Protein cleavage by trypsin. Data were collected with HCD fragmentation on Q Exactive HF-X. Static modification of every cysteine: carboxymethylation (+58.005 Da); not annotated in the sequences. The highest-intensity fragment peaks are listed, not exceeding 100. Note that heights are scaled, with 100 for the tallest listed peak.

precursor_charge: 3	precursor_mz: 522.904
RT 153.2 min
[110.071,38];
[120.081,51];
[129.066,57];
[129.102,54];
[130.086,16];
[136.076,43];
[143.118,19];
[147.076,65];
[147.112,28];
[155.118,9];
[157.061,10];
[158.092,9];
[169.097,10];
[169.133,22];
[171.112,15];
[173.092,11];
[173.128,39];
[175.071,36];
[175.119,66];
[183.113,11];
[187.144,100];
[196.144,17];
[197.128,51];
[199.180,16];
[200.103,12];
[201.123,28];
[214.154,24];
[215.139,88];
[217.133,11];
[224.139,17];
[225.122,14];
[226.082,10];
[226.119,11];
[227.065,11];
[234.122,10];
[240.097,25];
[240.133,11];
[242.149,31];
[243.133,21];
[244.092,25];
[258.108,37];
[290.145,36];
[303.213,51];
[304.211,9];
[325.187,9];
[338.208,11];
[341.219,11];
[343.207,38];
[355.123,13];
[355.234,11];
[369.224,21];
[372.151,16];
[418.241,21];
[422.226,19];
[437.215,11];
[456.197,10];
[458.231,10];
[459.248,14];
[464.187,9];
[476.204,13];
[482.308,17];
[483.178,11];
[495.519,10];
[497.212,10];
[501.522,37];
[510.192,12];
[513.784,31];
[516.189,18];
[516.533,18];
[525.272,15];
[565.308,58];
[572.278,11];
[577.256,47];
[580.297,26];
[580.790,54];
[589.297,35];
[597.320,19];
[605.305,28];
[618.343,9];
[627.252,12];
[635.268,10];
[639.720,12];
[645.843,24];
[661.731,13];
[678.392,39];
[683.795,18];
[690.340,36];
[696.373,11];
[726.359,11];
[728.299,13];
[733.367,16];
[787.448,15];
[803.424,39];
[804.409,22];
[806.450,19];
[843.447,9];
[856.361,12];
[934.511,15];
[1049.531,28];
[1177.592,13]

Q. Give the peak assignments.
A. 175.119 y1, 120.081 F immonium, 136.076 Y immonium, 173.128 a2, 110.071 H immonium, 201.123 b2, 683.795 y10 2+, 728.299 y5, 856.361 y6, 627.252 y4, 183.113 b2-H2O, 497.212 y7 2+, 635.268 y9 2+, 456.197 y10 3+, 464.187 y3, 158.092 y1-NH3

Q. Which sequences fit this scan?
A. {"ISPFEHQTYCQR": "99%"}
Likely interfering peptide: QLLLTADDR/2 at m/z 522.79, with 242.149 b2, 290.145 y2, 355.234 b3, 577.256 y5, 690.340 y6, 803.424 y7